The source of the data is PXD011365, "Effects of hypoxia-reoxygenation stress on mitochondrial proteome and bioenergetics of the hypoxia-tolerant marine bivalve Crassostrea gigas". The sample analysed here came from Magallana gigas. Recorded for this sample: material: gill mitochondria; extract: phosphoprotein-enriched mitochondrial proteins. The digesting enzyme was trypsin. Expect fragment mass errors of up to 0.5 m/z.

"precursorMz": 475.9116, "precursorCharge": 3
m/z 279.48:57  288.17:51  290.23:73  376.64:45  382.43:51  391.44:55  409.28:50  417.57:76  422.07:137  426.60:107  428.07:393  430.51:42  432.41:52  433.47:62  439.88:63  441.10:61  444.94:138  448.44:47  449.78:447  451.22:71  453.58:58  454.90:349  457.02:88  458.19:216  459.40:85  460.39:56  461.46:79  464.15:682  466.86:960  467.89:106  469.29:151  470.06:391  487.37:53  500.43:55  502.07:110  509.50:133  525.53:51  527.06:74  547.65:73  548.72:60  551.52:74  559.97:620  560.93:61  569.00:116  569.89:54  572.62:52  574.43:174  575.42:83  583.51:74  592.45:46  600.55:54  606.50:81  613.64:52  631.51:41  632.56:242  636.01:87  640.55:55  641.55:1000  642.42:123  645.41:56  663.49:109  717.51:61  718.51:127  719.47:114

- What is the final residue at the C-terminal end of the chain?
  Lysine (K)

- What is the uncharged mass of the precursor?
  1424.713 Da = 3 × (m/z − 1.00728).

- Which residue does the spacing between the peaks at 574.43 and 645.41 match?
  The spacing of 70.98 matches alanine (A), whose residue mass is 71.04.

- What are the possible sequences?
  GSYTEKDASNLIK
Confidence: 0.99

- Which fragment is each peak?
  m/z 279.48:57 [?]  288.17:51 [?]  290.23:73 [?]  376.64:45 [?]  382.43:51 [?]  391.44:55 [?]  409.28:50 [b4]  417.57:76 [?]  422.07:137 [?]  426.60:107 [b8^2+]  428.07:393 [y11^3+]  430.51:42 [?]  432.41:52 [?]  433.47:62 [?]  439.88:63 [?]  441.10:61 [?]  444.94:138 [y8^2+]  448.44:47 [?]  449.78:447 [?]  451.22:71 [?]  453.58:58 [?]  454.90:349 [?]  457.02:88 [y12^3+]  458.19:216 [?]  459.40:85 [?]  460.39:56 [?]  461.46:79 [?]  464.15:682 [?]  466.86:960 [?]  467.89:106 [?]  469.29:151 [y4-18]  470.06:391 [?]  487.37:53 [y4]  500.43:55 [?]  502.07:110 [?]  509.50:133 [y9^2+]  525.53:51 [?]  527.06:74 [?]  547.65:73 [?]  548.72:60 [?]  551.52:74 [?]  559.97:620 [y10^2+]  560.93:61 [?]  569.00:116 [?]  569.89:54 [?]  572.62:52 [?]  574.43:174 [y5]  575.42:83 [y5 M+1]  583.51:74 [?]  592.45:46 [?]  600.55:54 [?]  606.50:81 [?]  613.64:52 [?]  631.51:41 [?]  632.56:242 [?]  636.01:87 [?]  640.55:55 [?]  641.55:1000 [y11^2+]  642.42:123 [?]  645.41:56 [y6]  663.49:109 [?]  717.51:61 [?]  718.51:127 [?]  719.47:114 [?]

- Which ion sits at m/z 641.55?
  Assignment for m/z 641.55: y11^2+, i.e. the last 11 residues (YTEKDASNLIK), charge 2+.